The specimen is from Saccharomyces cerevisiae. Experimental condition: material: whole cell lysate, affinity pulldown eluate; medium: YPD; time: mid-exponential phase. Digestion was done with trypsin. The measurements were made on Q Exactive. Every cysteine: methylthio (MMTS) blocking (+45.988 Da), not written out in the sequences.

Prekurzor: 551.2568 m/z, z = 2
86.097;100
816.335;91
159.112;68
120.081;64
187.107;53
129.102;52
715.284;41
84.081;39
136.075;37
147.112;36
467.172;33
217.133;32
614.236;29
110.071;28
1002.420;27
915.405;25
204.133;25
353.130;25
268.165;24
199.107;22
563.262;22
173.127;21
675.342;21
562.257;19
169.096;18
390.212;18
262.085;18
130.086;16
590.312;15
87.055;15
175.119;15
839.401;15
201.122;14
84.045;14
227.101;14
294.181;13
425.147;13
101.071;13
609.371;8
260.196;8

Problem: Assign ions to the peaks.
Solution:
y1	147.112
y2	204.133
y3	353.130
y4	467.172
y5	614.236
y6	715.284
y7	816.335
y8	915.405
b2	187.107
y1-H2O	129.102
y1-NH3	130.086
b2-H2O	169.096
b3-H2O	268.165
a2	159.112
int(VT-CO)	173.127
int(VT)	201.122
imm(K-NH3)	84.081
imm(N)	87.055
imm(F)	120.081

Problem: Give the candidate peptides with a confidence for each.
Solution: VSVTTFNCGK (confident, 99%)

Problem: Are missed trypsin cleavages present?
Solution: Zero.

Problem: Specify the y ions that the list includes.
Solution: y1, y2, y3, y4, y5, y6, y7 and y8.

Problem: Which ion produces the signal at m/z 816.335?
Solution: m/z 816.335 is labelled y7, which refers to the last 7 residues (TTFNCGK), charge 1+.

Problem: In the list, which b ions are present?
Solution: b2.